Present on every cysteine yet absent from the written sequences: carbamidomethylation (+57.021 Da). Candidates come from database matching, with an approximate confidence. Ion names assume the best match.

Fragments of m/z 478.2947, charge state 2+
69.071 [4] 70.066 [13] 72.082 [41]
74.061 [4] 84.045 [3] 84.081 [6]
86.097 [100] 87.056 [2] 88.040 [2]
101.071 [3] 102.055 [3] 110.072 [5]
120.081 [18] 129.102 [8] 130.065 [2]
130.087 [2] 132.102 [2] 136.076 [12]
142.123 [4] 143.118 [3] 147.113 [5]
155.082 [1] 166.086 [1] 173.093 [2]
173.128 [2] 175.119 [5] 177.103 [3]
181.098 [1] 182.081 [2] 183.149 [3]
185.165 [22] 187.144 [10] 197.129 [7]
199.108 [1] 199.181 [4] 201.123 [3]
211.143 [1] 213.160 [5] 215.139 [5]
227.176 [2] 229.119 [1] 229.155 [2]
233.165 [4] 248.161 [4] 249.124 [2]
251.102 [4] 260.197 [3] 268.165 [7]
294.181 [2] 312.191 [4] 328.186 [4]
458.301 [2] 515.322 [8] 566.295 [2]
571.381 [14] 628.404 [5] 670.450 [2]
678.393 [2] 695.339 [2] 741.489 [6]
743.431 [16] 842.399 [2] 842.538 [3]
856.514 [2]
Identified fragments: y1 (147.113), y2 (248.161), y4 (458.301), y5 (515.322), y6 (628.404), y7 (743.431), y8 (856.514), b2 (213.160), b3 (328.186), y1-H2O (129.102), y1-NH3 (130.087), a2 (185.165), internal GP (155.082), internal PI-CO (183.149), internal IT-CO (187.144), internal IT-H2O (197.129), internal LD-CO (201.123), internal PI (211.143), internal IT (215.139), internal LD (229.119), internal LGP (268.165), internal PIT-H2O (294.181), internal PIT (312.191), immonium P (70.066), immonium V (72.082), immonium T (74.061), immonium K-NH3 (84.081), immonium L/I (86.097), immonium D (88.040)
Candidates:
- VLDLGPITK - 99%
PTMs: none
Elemental formula: C44H78N10O13
Theoretical neutral mass: 954.5750 Da
Precursor mass error: -0.1 ppm
Share of listed intensity explained: 70%
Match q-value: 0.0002
Protein match: Pancreatic secretory granule membrane major glycoprotein GP2 (Gp2, Q9D733)
Residues: 488-496
Observed mass: 954.575 Da
Stretches of unproven order: P6-I7

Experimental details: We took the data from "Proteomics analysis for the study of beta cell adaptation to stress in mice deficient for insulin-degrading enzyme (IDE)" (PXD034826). Organism: Mus musculus. The study asks how deficiency of insulin-degrading enzyme (IDE) affects protein homeostasis and the unfolded protein response in pancreatic beta cells. Islets from three IDE knockout and three wild-type non-obese diabetic (NOD) mice were compared by label-free proteomics, each sample injected three times. Sample conditions: strain: NOD; material: pancreatic islets. Cleavage enzyme: trypsin. Instrument | timsTOF. Peaks come from MaxQuant's processed lists, in which most multiply charged fragments are given as 1+.